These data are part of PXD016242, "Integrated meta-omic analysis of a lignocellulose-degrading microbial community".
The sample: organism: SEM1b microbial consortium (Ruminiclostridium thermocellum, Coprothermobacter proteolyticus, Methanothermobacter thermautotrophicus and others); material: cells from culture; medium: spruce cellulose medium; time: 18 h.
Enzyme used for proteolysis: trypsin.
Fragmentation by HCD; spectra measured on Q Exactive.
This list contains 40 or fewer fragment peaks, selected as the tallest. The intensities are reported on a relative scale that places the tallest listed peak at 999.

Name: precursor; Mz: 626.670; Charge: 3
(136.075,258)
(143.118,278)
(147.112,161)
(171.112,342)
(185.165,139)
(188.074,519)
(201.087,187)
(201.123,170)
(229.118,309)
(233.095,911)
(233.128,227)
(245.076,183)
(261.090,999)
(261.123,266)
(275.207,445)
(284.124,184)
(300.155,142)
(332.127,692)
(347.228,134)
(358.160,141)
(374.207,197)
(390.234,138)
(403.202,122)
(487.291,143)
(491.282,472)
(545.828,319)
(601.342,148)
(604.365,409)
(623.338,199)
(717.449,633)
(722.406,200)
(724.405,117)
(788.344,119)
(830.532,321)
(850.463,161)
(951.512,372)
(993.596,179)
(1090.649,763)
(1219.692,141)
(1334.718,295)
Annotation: 147.112 (y1), 275.207 (y2), 390.234 (y3), 491.282 (y4), 604.365 (y5), 717.449 (y6), 830.532 (y7), 993.596 (y8), 1090.649 (y9), 545.828 (y9^2), 1219.692 (y10), 1334.718 (y11), 724.405 (y12^2), 261.090 (b2), 332.127 (b3), 788.344 (b7), 601.342 (y10-H2O^2), 233.095 (a2), 143.118 (int(AV-CO)), 171.112 (int(AV)), 201.087 (int(EA)), 201.123 (int(LD-CO)), 229.118 (int(LD)), 233.128 (int(PY-CO)), 245.076 (int(DE)), 261.123 (int(PY)), 300.155 (int(EAV)), 358.160 (int(LDE)), 374.207 (int(PYI)), 487.291 (int(PYIL)), 136.075 (imm Y)
ID: MEAVLDEPYILITDKK
Reliability: 90%
Also possible: MEAVLEDPYILITDKK, probability 5%
Mods: none
Molecular formula: C85H140N18O27S
Share of listed intensity explained: 83%
Organism: Acetivibrio thermocellus
Order taken from the database: M1-E2
Probable second peptide in the scan: DSVTQVFESIK, charge 2, m/z 626.82; its peaks: 347.228 (y3), 623.338 (y5), 722.406 (y6), 850.463 (y7), 951.512 (y8)